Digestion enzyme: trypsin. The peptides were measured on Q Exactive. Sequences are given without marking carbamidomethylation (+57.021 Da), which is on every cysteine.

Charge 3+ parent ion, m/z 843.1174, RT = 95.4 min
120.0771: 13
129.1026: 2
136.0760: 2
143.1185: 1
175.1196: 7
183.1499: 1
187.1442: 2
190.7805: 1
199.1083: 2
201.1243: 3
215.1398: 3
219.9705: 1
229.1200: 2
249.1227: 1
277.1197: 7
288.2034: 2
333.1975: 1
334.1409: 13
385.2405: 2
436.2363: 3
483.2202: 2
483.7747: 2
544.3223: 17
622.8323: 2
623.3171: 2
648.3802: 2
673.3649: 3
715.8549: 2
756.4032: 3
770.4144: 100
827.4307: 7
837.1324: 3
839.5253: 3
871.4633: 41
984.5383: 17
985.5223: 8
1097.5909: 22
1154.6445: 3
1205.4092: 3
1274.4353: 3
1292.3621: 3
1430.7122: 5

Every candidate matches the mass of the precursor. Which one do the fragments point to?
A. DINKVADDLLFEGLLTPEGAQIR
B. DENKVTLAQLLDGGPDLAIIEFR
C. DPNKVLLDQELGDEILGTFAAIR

A, i.e. DINKVADDLLFEGLLTPEGAQIR.

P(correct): 99%
Labelled peaks: 770.4144 is y_7, 871.4633 is y_8, 1097.5909 is b_10, 544.3223 is y_5, 984.5383 is y_9, 334.1409 is int. FEG, 277.1197 is int. FE, 175.1196 is y_1, 1430.7122 is b_13, 756.4032 is b_7, 1154.6445 is y_11, 201.1243 is a_2, 436.2363 is y_8^2+, 673.3649 is y_6, 215.1398 is int. LT, 715.8549 is b_13^2+, 483.7747 is y_9-18^2+, 622.8323 is b_11^2+, 199.1083 is int. TP, 483.2202 is int. PEGAQ, 288.2034 is y_2, 229.1200 is b_2, 187.1442 is int. LT-28, 249.1227 is int. FE-28